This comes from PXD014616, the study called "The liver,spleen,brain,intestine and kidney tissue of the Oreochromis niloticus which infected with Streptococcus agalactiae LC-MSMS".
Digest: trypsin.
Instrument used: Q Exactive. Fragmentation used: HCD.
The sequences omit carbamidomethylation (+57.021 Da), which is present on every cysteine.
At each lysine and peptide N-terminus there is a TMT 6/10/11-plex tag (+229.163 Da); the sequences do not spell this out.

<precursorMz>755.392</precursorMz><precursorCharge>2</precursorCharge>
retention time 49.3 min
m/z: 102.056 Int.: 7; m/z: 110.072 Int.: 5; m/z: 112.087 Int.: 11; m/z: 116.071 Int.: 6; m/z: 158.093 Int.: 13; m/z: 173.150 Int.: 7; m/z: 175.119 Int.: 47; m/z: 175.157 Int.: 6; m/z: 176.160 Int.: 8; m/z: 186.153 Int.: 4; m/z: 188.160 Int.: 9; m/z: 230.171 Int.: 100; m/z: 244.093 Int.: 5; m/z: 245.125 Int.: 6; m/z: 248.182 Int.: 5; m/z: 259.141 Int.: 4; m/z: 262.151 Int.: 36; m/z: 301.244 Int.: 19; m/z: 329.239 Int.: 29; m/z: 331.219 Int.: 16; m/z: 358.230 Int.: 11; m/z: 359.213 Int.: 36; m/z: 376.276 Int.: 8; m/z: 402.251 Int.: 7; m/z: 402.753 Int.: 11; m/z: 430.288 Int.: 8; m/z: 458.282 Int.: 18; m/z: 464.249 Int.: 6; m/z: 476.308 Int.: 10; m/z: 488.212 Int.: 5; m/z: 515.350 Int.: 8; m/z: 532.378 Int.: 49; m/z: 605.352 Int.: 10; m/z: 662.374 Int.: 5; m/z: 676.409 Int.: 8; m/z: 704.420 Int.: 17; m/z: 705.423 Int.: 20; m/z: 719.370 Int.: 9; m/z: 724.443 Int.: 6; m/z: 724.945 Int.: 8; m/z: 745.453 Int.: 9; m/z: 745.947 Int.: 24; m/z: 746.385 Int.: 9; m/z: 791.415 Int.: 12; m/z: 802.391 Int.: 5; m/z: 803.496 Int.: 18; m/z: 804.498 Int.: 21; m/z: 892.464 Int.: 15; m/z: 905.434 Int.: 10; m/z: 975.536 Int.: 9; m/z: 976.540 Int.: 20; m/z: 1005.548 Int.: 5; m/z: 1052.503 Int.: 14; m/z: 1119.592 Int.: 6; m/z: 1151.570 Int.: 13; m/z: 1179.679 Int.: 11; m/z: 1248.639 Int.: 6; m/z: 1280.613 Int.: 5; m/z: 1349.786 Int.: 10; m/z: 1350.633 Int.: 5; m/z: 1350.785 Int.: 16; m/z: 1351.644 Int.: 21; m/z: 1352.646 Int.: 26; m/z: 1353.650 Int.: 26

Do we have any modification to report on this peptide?
The answer is no.

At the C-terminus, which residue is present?
Arginine (R)

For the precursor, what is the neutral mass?
First m/z − 1.00728, then × 2: 1508.769 Da.

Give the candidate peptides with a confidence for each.
EVFGETLNESR 0.99

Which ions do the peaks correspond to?
230.17 [intact tag], 175.12 [y1], 262.15 [y2], 359.21 [b1], 458.28 [b2], 331.22 [a1], 892.46 [b6], 1052.50 [y9], 1151.57 [y10], 158.09 [y1-NH3], 791.42 [b5], 112.09 [immonium R-NH3], 905.43 [y8], 605.35 [b3], 746.39 [p-H2O 2+], 719.37 [y6], 430.29 [a2], 102.06 [immonium E], 1248.64 [b9], 1119.59 [b8], 245.13 [y2-NH3], 1005.55 [b7], 662.37 [b4], 488.21 [y4-NH3]

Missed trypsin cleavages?
No, none.

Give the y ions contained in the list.
y1, y2, y6, y8, y9 and y10.